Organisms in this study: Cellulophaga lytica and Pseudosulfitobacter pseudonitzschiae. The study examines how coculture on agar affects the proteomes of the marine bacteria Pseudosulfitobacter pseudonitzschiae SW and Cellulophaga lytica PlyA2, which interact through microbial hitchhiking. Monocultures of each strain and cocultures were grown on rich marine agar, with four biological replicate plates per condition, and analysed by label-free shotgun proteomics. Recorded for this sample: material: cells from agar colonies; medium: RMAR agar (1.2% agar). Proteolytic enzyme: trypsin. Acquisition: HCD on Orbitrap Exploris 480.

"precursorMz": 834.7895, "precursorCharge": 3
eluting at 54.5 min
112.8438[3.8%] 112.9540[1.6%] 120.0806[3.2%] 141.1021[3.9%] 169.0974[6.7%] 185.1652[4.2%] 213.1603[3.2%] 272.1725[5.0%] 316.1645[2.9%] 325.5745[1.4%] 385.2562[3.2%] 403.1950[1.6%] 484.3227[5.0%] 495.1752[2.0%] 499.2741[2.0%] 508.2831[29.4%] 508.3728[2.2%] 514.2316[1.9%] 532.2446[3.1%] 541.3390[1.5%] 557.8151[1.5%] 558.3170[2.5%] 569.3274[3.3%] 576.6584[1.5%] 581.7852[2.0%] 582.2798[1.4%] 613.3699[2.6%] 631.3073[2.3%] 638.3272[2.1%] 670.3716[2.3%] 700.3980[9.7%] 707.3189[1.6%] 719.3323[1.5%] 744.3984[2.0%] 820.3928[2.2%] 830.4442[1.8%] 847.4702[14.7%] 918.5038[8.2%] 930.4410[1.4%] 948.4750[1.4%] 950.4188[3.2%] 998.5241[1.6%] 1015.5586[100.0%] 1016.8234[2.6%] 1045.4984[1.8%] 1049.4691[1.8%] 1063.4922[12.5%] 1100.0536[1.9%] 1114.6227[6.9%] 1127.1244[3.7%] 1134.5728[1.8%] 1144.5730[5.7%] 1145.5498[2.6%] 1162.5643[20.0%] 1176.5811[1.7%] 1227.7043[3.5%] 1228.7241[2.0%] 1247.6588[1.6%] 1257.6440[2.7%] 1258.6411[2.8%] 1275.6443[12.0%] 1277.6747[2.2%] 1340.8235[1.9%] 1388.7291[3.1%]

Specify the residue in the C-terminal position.
Arginine, written R.

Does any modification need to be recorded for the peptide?
No, none.

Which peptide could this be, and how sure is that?
IVGEGLTYDDVLLVPAFSEVLPR (confident)

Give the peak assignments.
272.1725 → y2
385.2562 → y3
484.3227 → y4
613.3699 → y5
700.3980 → y6
847.4702 → y7
918.5038 → y8
1015.5586 → y9
508.2831 → y9++
1114.6227 → y10
557.8151 → y10++
1227.7043 → y11
213.1603 → b2
569.3274 → b6
670.3716 → b7
948.4750 → b9
1063.4922 → b10
1162.5643 → b11
1275.6443 → b12
1388.7291 → b13
830.4442 → y7-NH3
998.5241 → y9-NH3
499.2741 → y9-H2O++
1045.4984 → b10-H2O
1257.6440 → b12-H2O
185.1652 → a2
1134.5728 → a11
1247.6588 → a12
141.1021 → int(PA-CO)
169.0974 → int(PA)
316.1645 → int(PAF)
403.1950 → int(PAFS)
495.1752 → int(TYDD)
631.3073 → int(PAFSEV)
120.0806 → immonium F
1258.6411 → b12-H2O isotope

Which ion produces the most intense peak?
The peak at m/z 1015.5586 comes from y9, that is, the last 9 residues (PAFSEVLPR), charge 1+.

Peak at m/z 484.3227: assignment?
What appears at m/z 484.3227 is y4, namely the last 4 residues (VLPR), charge 1+.

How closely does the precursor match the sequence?
A theoretical m/z of 834.7879 puts the error at +2.0 ppm.

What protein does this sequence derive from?
Inosine-5'-monophosphate dehydrogenase (guaB, F0RFY9, Cellulophaga lytica), residues 8 to 30.